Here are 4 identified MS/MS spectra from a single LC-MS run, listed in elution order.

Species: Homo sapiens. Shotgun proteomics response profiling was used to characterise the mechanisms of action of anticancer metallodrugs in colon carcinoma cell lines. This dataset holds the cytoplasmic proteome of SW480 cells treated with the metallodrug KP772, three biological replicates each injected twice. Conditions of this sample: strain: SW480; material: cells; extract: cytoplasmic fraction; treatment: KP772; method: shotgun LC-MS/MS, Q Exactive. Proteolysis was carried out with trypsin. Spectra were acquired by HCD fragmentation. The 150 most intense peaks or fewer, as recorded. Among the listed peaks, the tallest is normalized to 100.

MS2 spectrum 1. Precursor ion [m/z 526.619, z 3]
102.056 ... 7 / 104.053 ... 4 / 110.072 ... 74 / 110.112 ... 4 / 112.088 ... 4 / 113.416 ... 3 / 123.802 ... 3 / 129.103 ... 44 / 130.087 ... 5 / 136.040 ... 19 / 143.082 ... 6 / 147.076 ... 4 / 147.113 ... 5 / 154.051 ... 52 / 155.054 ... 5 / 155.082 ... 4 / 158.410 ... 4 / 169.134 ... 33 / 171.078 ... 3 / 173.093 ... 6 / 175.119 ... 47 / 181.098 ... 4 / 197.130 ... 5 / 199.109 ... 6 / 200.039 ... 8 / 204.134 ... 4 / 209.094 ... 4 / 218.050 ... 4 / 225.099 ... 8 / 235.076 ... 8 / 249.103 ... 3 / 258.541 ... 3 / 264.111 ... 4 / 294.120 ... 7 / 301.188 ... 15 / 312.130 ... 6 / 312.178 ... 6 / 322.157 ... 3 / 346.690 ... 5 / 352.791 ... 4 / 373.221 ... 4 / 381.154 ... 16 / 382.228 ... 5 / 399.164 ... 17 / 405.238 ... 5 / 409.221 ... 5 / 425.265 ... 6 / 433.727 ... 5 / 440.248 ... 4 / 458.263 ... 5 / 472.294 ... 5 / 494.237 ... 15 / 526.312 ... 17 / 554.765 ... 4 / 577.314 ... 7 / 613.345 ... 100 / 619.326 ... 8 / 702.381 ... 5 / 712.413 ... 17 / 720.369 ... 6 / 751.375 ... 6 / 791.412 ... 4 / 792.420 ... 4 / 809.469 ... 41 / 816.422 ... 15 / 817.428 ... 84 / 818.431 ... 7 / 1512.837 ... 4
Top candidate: SSHSIKEPVSTLHR
Confidence: confident
Modifications: none; Chemical formula: C67H112N22O22; Order taken from the database: S1-H3, I5-E7, S10-T11
Ions assigned:
- 175.119: y1
- 312.178: y2
- 425.265: y3
- 613.345: y5
- 712.413: y6
- 809.469: y7
- 405.238: y7(2+)
- 312.130: b3
- 399.164: b4
- 433.727: b8(2+)
- 702.381: b13(2+)
- 294.120: b3-H2O
- 381.154: b4-H2O
- 494.237: b5-H2O
- 751.375: b7-H2O
- 147.076: a2
- 169.134: int PV-CO
- 197.130: int PV
- 225.099: int SH
- 458.263: int SIKE
- 102.056: immonium E
- 110.072: immonium H
- 112.088: immonium R-NH3

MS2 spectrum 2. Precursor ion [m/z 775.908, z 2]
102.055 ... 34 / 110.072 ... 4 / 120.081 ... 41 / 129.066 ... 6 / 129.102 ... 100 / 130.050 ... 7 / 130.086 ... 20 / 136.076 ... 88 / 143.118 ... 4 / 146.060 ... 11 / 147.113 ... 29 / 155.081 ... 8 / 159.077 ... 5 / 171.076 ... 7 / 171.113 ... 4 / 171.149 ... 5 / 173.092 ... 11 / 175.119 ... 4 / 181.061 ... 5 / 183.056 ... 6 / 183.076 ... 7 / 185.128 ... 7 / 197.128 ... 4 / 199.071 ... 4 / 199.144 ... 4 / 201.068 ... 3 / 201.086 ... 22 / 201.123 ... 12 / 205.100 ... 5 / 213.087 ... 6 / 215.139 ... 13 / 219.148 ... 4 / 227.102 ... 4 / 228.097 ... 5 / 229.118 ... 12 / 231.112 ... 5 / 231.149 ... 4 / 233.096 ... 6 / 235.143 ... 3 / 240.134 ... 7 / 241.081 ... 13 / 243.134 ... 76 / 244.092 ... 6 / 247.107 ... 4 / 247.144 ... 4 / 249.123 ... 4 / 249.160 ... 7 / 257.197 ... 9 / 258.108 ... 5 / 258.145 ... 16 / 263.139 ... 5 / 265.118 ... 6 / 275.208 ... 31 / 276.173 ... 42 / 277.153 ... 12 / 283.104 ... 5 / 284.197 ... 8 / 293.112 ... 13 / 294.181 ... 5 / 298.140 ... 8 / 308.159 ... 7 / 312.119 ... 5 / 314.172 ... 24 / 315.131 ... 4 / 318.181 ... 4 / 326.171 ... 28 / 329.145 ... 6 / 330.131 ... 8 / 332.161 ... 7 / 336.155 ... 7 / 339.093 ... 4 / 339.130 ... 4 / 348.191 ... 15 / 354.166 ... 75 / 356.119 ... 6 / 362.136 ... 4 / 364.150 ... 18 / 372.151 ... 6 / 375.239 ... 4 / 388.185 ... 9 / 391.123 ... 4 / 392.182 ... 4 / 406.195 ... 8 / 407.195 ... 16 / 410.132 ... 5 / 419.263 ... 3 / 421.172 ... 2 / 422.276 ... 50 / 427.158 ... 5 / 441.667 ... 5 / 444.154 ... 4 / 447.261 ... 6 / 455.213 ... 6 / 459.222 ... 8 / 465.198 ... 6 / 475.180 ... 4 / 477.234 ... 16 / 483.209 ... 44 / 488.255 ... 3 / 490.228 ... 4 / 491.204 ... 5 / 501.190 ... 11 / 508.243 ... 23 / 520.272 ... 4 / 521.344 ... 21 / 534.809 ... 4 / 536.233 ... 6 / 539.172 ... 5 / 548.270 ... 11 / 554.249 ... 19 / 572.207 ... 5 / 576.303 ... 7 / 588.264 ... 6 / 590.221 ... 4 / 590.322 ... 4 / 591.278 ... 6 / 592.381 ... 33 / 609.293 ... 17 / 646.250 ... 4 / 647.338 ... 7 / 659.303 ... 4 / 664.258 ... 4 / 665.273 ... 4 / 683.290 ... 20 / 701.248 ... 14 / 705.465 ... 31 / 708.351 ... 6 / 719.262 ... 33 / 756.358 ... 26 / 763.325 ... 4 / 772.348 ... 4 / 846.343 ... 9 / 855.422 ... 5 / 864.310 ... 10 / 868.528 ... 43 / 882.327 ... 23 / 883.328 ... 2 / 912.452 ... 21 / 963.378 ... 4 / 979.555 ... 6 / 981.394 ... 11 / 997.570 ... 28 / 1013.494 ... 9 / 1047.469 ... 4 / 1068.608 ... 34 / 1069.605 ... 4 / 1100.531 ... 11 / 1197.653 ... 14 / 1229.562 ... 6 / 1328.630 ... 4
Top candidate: [-17.0265]-QELEAEYLAVFKK
Confidence: confident
Modifications: cyclisation to pyroglutamate on the N-terminus; Chemical formula: C73H111N15O22; Order taken from the database: Q1-E2
Ions assigned:
- 147.113: y1
- 275.208: y2
- 422.276: y3
- 521.344: y4
- 592.381: y5
- 705.465: y6
- 868.528: y7
- 997.570: y8
- 1068.608: y9
- 534.809: y9(2+)
- 1197.653: y10
- 241.081: b2
- 354.166: b3
- 483.209: b4
- 554.249: b5
- 683.290: b6
- 846.343: b7
- 129.102: y1-H2O
- 130.086: y1-NH3
- 257.197: y2-H2O
- 979.555: y8-H2O
- 590.322: y10-H2O(2+)
- 336.155: b3-H2O
- 465.198: b4-H2O
- 536.233: b5-H2O
- 665.273: b6-H2O
- 213.087: a2
- 326.171: a3
- 455.213: a4
- 143.118: int AV-CO
- 171.113: int AV
- 173.092: int EA-CO
- 183.076: int EA-H2O
- 185.128: int LA
- 201.086: int EA
- 215.139: int EL-CO
- 219.148: int VF-CO
- 243.134: int EL
- 247.144: int VF
- 249.160: int YL-CO
- 265.118: int EY-CO
- 276.173: int FK
- 277.153: int YL
- 284.197: int LAV
- 293.112: int EY
- 312.119: int EAE-H2O
- 314.172: int LEA
- 318.181: int AVF
- 330.131: int EAE
- 348.191: int YLA
- 364.150: int AEY
- 375.239: int VFK
- 388.185: int EYL-H2O
- 406.195: int EYL
- 447.261: int YLAV
- 477.234: int AEYL
- 102.055: immonium E
- 120.081: immonium F
- 136.076: immonium Y
- 1069.605: y9 iso1

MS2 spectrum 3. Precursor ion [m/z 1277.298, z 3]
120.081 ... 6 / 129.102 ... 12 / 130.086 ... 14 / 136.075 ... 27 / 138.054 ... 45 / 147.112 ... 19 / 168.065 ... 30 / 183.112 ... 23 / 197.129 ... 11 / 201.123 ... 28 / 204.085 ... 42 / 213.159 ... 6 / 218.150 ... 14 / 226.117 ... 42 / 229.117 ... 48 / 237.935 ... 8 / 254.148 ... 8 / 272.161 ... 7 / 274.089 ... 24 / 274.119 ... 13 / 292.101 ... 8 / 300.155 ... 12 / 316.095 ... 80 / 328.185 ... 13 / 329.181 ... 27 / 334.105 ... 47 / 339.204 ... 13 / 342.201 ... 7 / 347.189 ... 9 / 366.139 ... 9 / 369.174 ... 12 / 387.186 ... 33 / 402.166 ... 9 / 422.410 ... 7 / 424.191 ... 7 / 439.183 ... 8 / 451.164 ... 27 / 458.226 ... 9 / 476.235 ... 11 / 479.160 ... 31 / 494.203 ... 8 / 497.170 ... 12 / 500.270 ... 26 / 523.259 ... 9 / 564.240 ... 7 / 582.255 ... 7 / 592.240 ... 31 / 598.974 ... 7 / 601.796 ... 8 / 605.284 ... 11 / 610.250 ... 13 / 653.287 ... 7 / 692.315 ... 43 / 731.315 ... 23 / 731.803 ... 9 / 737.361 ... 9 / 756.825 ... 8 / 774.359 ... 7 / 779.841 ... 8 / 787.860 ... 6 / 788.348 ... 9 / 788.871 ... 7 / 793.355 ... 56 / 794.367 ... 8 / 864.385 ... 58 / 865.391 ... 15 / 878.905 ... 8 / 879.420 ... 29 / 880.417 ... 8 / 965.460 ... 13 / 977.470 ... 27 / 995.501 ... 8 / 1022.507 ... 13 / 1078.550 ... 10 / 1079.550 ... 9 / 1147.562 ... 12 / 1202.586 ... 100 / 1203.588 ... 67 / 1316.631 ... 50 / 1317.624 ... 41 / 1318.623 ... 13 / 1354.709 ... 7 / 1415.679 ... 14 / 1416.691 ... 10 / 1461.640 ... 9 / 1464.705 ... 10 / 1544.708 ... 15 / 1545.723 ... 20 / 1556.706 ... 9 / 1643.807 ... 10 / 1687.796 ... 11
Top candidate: EGM[+15.9949]YIAEEIHNTGLLSALDLVEVNPQLATSEEEAK
Confidence: confident
Modifications: oxidation on M3; Chemical formula: C165H265N41O61S; Order taken from the database: E1-M3, A6-G13, S16-L20, P25-Q26
Ions assigned:
- 147.112: y1
- 218.150: y2
- 347.189: y3
- 476.235: y4
- 605.284: y5
- 692.315: y6
- 793.355: y7
- 864.385: y8
- 977.470: y9
- 1202.586: y11
- 601.796: y11(2+)
- 1316.631: y12
- 1415.679: y13
- 1544.708: y14
- 1643.807: y15
- 334.105: b3
- 497.170: b4
- 610.250: b5
- 1461.640: b13
- 731.315: b13(2+)
- 787.860: b14(2+)
- 1687.796: b15
- 129.102: y1-H2O
- 130.086: y1-NH3
- 201.123: y2-NH3
- 329.181: y3-H2O
- 458.226: y4-H2O
- 424.191: y8-NH3(2+)
- 316.095: b3-H2O
- 479.160: b4-H2O
- 592.240: b5-H2O
- 1556.706: b14-H2O
- 878.905: b16-H2O(2+)
- 879.420: b16-NH3(2+)
- 582.255: a5
- 213.159: int LV
- 226.117: int PQ
- 229.117: int LD
- 254.148: int TGL-H2O
- 272.161: int TGL
- 300.155: int ALD
- 328.185: int DLV
- 339.204: int PQL
- 342.201: int LDL
- 387.186: int SALD
- 136.075: immonium Y
- 865.391: y8 iso1
- 1203.588: y11 iso1
- 1317.624: y12 iso1
- 1318.623: y12 iso2
- 1416.691: y13 iso1
- 1545.723: y14 iso1

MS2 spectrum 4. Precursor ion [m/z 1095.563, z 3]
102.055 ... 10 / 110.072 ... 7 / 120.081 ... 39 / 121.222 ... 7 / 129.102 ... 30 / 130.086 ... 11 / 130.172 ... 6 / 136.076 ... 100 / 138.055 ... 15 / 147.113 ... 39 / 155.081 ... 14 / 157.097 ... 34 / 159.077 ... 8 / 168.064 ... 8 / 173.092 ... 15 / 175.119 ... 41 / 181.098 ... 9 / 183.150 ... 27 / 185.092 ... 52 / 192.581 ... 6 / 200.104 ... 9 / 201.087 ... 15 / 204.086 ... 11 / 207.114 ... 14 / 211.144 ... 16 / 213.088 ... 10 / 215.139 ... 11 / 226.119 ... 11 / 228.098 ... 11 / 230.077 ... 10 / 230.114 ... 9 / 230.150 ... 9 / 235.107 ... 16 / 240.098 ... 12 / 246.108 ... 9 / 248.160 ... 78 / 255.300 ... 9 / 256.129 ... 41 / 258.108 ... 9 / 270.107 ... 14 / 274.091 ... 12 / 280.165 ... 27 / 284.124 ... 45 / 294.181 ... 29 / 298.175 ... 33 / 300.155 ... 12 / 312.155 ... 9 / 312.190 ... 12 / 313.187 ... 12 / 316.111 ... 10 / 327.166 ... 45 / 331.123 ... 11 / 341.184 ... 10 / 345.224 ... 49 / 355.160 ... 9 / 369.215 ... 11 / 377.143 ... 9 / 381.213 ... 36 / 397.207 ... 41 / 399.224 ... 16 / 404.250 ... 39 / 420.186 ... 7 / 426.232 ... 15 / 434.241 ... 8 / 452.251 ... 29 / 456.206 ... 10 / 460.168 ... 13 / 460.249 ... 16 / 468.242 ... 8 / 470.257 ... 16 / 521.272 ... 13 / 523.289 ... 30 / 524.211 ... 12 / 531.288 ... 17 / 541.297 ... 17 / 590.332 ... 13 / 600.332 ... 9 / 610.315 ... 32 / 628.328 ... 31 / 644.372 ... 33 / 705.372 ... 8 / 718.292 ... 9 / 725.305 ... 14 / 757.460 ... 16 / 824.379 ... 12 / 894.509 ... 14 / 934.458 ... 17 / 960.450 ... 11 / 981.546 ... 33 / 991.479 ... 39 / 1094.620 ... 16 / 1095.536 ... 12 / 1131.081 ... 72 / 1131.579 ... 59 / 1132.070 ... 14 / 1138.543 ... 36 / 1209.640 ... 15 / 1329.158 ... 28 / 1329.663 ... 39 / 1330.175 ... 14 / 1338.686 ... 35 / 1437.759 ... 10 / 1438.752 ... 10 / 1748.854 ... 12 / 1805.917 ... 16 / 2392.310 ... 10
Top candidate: SPLTAASPGELPTEGAGPDVVEDISHLLADVAR
Confidence: confident
Modifications: none; Chemical formula: C142H230N38O51; Order taken from the database: S1-P2, P8-L11, P12-A16, G17-D19, D23-I24, V31-A32
Ions assigned:
- 175.119: y1
- 345.224: y3
- 460.249: y4
- 531.288: y5
- 644.372: y6
- 757.460: y7
- 894.509: y8
- 981.546: y9
- 1209.640: y11
- 1338.686: y12
- 1437.759: y13
- 1805.917: y17
- 1131.081: y22(2+)
- 1329.158: y26(2+)
- 185.092: b2
- 298.175: b3
- 399.224: b4
- 470.257: b5
- 541.297: b6
- 628.328: b7
- 1748.854: b19
- 280.165: b3-H2O
- 381.213: b4-H2O
- 452.251: b5-H2O
- 523.289: b6-H2O
- 610.315: b7-H2O
- 157.097: a2
- 600.332: a7
- 226.119: int AGP
- 230.114: int AAS
- 240.098: int EGA-H2O
- 256.129: int ASP
- 258.108: int EGA
- 270.107: int GPD
- 284.124: int PGE
- 294.181: int PLT-H2O
- 300.155: int GEL
- 312.155: int PDV
- 312.190: int PLT
- 327.166: int AASP
- 397.207: int PGEL
- 456.206: int PTEGA
- 102.055: immonium E
- 110.072: immonium H
- 1131.579: y22(2+) iso1
- 1329.663: y26(2+) iso1
- 1330.175: y26(2+) iso2
- 1438.752: y13 iso1